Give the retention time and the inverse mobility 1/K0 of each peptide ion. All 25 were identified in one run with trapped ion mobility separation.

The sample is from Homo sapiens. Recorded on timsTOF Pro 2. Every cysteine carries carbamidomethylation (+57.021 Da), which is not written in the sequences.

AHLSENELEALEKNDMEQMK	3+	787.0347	61.7	0.976
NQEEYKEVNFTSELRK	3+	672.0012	50.1	0.938
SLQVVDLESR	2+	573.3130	58.3	0.918
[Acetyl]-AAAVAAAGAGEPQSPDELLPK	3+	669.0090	82.4	0.929
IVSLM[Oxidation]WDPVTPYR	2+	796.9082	80.5	1.057
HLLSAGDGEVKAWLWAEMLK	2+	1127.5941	94.0	1.239
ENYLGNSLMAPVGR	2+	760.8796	68.5	1.038
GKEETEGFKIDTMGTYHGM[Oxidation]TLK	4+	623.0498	53.1	0.958
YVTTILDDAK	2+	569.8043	57.6	0.938
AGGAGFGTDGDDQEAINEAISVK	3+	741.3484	69.8	0.989
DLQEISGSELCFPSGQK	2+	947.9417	73.4	1.144
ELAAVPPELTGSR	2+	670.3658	62.3	0.983
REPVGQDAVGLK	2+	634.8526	35.5	0.962
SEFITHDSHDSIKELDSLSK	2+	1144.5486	56.4	1.299
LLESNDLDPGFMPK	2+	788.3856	74.3	1.050
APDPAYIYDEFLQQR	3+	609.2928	88.0	0.863
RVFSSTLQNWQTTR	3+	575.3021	53.9	0.835
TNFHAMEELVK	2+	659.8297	56.4	0.999
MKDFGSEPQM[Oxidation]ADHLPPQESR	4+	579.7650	43.1	0.883
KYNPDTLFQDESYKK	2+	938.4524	48.8	1.152
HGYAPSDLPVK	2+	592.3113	42.8	0.964
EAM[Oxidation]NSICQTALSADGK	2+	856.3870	47.4	1.088
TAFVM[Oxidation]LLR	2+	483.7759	66.2	0.872
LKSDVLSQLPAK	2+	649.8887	52.5	1.029
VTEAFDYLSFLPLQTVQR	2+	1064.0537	101.9	1.221